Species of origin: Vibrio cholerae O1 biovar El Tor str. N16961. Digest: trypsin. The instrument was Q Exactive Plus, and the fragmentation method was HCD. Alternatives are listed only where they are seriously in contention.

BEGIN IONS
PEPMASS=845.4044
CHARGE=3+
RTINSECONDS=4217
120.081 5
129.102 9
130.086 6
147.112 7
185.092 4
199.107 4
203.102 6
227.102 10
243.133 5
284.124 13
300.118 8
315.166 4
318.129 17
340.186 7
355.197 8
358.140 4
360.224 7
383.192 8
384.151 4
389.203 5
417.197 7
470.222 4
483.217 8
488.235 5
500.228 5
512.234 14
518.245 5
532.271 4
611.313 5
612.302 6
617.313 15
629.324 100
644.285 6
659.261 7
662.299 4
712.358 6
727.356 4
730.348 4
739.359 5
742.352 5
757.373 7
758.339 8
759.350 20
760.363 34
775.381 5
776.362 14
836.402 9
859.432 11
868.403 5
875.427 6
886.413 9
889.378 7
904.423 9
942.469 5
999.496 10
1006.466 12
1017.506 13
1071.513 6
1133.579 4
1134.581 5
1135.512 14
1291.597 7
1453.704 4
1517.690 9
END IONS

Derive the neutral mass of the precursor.
Take the m/z, subtract 1.00728, multiply what remains by 3, and you get 2533.191 Da.

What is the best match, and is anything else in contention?
1) TTDVTGSIELPEGVEM[Oxidation]VMPGDNVK | very likely
2) TTDVTGSIELPEGVEMVM[Oxidation]PGDNVK | long shot

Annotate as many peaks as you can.
629.324: y_6
760.363: y_7
759.350: y_14²⁺
318.129: b_3
512.234: internal PEGVE
1135.512: y_10
284.124: internal PEG
1017.506: b_10
1006.466: y_9
859.432: y_8
999.496: b_10-H2O
227.102: internal PE
904.423: b_9
129.102: y_1-H2O
886.413: b_9-H2O
1517.690: y_14
383.192: internal PEGV
483.217: internal PGDNV
300.118: b_3-H2O
340.186: internal ELP
757.373: b_8-H2O
417.197: b_4
147.112: y_1
360.224: y_3
1291.597: y_12
203.102: b_2
644.285: b_7-H2O
612.302: y_6-NH3
130.086: y_1-NH3
1071.513: y_10-CH4SO
389.203: a_4
942.469: y_9-CH4SO
518.245: b_5
742.352: y_7-H2O
611.313: y_6-H2O
243.133: internal IE
775.381: b_8
500.228: b_5-H2O
662.299: b_7
532.271: y_5
315.166: y_6²⁺
1453.704: y_14-CH4SO
384.151: internal PGDN
185.092: b_2-H2O
727.356: y_14-CH4SO²⁺
199.107: internal PE-CO

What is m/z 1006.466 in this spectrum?
The peak at m/z 1006.466 is y_9: the last 9 residues (MVMPGDNVK), charge 1+.

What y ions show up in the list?
y1, y3, y5, y6, y7, y8, y9, y10, y12 and y14.